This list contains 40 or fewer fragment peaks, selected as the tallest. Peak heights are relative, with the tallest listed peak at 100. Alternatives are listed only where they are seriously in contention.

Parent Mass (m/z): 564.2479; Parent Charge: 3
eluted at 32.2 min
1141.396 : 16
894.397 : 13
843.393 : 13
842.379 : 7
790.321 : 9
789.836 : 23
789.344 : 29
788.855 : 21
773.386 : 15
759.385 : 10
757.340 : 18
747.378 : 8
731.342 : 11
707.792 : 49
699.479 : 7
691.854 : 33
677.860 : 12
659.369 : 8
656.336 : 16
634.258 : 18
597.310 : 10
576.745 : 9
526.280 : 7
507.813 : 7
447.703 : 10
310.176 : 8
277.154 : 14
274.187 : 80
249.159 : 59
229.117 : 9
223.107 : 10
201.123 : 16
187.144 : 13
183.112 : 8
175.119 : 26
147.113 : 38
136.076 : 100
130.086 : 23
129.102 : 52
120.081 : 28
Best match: LYFDEEHC[+57.0215]AHDVR [confident]
Molecular formula: C73H103N21O24S; Mass error: +0.8 ppm; Intensity explained: 50%; Cleavages seen: 8 of 12; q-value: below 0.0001; Neutral mass: 1689.722 Da; Order not shown by the fragments: L1-Y2, A9-D11
Identified fragments: 175.12: y1, 274.19: y2, 597.31: y5, 757.34: y6, 894.40: y7, 447.70: y7++, 576.75: y9++, 634.26: y10++, 707.79: y11++, 277.15: b2, 249.16: a2, 120.08: immonium F, 136.08: immonium Y

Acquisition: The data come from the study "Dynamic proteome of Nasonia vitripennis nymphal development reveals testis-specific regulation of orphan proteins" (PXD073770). Species sampled: Nasonia vitripennis. The proteins were cleaved with trypsin. For these measurements the instrument was Q Exactive HF.